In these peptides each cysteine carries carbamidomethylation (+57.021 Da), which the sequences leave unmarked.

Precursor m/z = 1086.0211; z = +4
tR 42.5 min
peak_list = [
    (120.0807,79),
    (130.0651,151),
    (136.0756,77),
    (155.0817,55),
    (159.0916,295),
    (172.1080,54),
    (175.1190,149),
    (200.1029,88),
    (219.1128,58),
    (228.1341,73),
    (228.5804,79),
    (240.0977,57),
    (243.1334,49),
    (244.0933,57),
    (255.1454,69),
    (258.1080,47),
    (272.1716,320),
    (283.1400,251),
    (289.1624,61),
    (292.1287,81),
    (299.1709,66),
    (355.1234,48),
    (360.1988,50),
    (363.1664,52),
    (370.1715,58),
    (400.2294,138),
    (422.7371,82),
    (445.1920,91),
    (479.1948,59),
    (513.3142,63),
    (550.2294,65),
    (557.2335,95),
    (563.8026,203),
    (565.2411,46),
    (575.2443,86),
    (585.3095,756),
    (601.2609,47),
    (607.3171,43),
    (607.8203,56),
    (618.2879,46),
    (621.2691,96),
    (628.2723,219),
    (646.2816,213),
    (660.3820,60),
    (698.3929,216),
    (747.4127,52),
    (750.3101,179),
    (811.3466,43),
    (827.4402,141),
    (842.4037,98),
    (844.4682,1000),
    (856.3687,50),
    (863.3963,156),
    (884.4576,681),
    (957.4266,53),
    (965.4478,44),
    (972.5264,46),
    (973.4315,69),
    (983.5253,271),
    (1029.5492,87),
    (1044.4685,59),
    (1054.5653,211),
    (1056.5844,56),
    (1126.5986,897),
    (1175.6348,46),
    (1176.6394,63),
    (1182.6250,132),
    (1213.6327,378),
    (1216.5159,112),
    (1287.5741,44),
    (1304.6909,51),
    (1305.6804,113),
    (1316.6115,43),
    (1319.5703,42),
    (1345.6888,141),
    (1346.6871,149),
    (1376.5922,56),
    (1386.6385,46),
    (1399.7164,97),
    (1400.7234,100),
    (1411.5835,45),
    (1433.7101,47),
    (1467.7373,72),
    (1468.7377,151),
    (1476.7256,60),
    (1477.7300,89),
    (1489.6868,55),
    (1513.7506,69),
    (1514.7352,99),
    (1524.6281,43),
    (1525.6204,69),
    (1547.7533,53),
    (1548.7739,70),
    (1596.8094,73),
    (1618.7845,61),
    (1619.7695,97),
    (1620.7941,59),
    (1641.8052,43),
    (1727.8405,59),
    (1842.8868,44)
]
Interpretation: TGTWEAPVDSSTSGLEQDVAQLNIAEQNWSPGQPSFLQPR (confidence 99%)
Chemical formula: C189H286N52O66
Calculated mass: 4340.0622 Da
Protein: Protein CASC3 (CASC3, O15234)
Order taken from the database: T1-E5, P7-V8, S11-S13, E16-E26
Fragment assignments:
immonium F: 120.08
internal PG: 155.08
immonium W: 159.09
internal AQ-CO: 172.11
y1: 175.12
internal AQ: 200.10
internal LN: 228.13
internal EQ-H2O: 240.10
internal LE: 243.13
internal QD: 244.09
y2-NH3: 255.15
internal EQ: 258.11
y2: 272.17
internal PGQ: 283.14
internal VAQ: 299.17
internal SPGQ: 370.17
y3: 400.23
y7++: 422.74
y4: 513.31
b5-H2O: 557.23
y10++: 563.80
b5: 575.24
y11++: 607.32
y11++ isotope: 607.82
a6: 618.29
b6-H2O: 628.27
b6: 646.28
y5: 660.38
y6: 747.41
y7-NH3: 827.44
b8: 842.40
y7: 844.47
b9: 957.43
y8: 972.53
y9: 1029.55
b10: 1044.47
y10: 1126.60
y11: 1213.63
b13: 1319.57
b14: 1376.59
y12: 1399.72
y12 isotope: 1400.72
b15: 1489.69
y13: 1513.75
y14: 1641.81
Likely also present: AFMEAAEITDEDNSIAAMYQAVGELPQANR, 3+, precursor 1085.83. Ions: b2 219.11, y2 289.16, y3 360.20, b4 479.19, b5 550.23, y5 585.31, b6 621.27, y6 698.39, b7 750.31, b8 863.40, y8 884.46, y9 983.53, y10 1054.57, y11 1182.63, y12 1345.69, y13 1476.73, y14 1547.75

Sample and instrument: The sample originates from Homo sapiens. The sample: material: stress granule immunoprecipitate; genotype: FUS P525L; treatment: anti-GFP pull-down (GFP-G3BP1); stress: sodium arsenite 0.5 mM. Digest: trypsin. The spectra come from Orbitrap Exploris 480, and fragmentation was by HCD.